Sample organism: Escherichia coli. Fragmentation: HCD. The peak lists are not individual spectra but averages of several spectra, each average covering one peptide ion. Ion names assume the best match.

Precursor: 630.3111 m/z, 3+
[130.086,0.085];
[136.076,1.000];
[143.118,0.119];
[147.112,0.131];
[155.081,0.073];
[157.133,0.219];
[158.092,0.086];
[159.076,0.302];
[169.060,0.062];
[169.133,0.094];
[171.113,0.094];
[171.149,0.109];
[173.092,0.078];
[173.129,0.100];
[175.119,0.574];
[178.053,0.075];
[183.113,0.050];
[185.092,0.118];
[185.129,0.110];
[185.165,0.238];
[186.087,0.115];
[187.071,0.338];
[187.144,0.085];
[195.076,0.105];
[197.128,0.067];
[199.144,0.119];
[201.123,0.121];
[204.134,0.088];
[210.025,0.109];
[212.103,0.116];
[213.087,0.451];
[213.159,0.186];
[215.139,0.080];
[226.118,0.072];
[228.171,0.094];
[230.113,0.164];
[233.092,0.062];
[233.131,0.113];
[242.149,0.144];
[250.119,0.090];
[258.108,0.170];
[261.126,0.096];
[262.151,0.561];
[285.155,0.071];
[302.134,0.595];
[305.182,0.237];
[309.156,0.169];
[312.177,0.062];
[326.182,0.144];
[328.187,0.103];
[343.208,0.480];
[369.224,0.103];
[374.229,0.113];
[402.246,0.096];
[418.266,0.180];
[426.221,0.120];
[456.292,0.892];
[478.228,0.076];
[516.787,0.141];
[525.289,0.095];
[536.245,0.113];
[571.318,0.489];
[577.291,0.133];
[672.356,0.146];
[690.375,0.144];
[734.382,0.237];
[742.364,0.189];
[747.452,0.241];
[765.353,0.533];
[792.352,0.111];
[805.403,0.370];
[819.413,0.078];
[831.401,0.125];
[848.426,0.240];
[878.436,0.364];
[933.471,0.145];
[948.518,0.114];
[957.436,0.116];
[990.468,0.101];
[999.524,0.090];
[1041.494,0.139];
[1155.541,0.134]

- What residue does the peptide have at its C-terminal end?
  Residue: arginine (R).

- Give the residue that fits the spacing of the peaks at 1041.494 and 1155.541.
  The separation is 114.047, consistent with asparagine (N) at residue mass 114.043.

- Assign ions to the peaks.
  136.08 is immonium Y, 158.09 is y1-NH3+, 175.12 is y1+, 212.10 is b2-H2O+, 213.09 is b2-NH3+, 230.11 is b2+, 326.18 is y3-NH3+, 343.21 is y3+, 456.29 is y4+, 536.25 is internal YRTD, 571.32 is y5+, 734.38 is y6+, 765.35 is b6+, 831.40 is y7-NH3+, 848.43 is y7+, 878.44 is b7+, 1041.49 is b8+, 1155.54 is b9+

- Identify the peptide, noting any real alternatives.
  TQYRTDIYNYDLPAR 99%